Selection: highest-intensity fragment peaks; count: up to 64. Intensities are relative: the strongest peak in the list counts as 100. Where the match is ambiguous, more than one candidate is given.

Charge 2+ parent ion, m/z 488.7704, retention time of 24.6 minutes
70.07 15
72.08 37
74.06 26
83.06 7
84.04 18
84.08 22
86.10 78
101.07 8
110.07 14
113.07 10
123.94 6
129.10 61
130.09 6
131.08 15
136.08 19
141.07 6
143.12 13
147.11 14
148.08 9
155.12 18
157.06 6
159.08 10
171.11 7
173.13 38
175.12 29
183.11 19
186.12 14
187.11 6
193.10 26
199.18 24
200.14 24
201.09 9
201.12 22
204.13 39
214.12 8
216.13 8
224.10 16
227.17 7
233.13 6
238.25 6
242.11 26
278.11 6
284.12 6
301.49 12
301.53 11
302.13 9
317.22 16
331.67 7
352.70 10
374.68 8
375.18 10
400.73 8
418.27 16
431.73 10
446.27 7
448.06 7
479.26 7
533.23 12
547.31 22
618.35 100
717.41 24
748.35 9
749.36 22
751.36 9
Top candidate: ASTVAETIGK (firm)
PTMs: none; Molecular formula: C41H73N11O16; Mass error: +2.6 ppm; Intensity explained: 53%; Backbone bonds with an ion: 8 of 9; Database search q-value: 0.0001; Neutral mass: 975.526 Da; Residues the ladder does not order: A1-S2
Fragment annotation:
imm(V): 72.08
imm(T): 74.06
imm(E-H2O): 84.04
imm(K-NH3): 84.08
imm(L/I): 86.10
y1-H2O: 129.10
y1-NH3: 130.09
a2: 131.08
b2-H2O: 141.07
y1: 147.11
b2: 159.08
y2-H2O: 186.12
y2-NH3: 187.11
y2: 204.13
b3-H2O: 242.11
int(AET-H2O): 284.12
int(AET): 302.13
y3: 317.22
y8-H2O++: 400.73
y4: 418.27
y5: 547.31
y6: 618.35
y7: 717.41

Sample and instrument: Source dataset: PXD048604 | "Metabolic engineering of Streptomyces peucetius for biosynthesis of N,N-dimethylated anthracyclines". The sample is from Streptomyces peucetius subsp. caesius. Biomass lysed in SDS buffer, chloroform-methanol precipitation, RapiGest, DTT/iodoacetamide, trypsin digestion, StageTip C18 desalting; nanoLC (HSS T3 C18) on Q Exactive HF, positive DDA, MaxQuant LFQ. Cleaved with trypsin. Setup: Q Exactive HF, HCD.